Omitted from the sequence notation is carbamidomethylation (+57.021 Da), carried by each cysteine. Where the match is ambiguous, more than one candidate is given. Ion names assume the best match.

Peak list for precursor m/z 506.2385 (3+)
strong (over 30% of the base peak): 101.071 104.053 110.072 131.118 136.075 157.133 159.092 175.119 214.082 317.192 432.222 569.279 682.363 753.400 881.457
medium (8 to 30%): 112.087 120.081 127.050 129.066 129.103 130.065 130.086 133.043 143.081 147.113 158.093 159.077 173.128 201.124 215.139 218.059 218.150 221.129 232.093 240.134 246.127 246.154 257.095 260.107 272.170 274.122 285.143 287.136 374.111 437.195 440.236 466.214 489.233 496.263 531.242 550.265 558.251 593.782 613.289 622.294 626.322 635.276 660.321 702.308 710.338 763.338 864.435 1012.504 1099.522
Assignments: 175.119 (y1) | 246.154 (y2) | 317.192 (y3) | 432.222 (y4) | 569.279 (y5) | 285.143 (y5^2) | 682.363 (y6) | 753.400 (y7) | 881.457 (y8) | 1012.504 (y9) | 1099.522 (y10) | 550.265 (y10^2) | 593.782 (y11^2) | 622.294 (y12^2) | 702.308 (y13^2) | 274.122 (b2) | 158.093 (y1-17) | 864.435 (y8-17) | 613.289 (y12-18^2) | 246.127 (a2) | 143.081 (int(AA)) | 214.082 (int(GSS-18)) | 218.059 (int(CG)) | 232.093 (int(GSS)) | 260.107 (int(MQ)) | 101.071 (immonium Q) | 104.053 (immonium M) | 110.072 (immonium H) | 112.087 (immonium R-17) | 133.043 (immonium C(cam))
Candidate: LCGSSMQALHDAAR (99%)
Mods: only the fixed ones | Formula: C60H101N21O21S2 | Monoisotopic mass: 1515.6922 Da | Precursor mass error: +0.9 ppm | Intensity explained: 58% | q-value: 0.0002 | Measured neutral mass: 1515.694 Da

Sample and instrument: Proteolysis: trypsin. MS2 spectra: HCD, acquired on Q Exactive HF.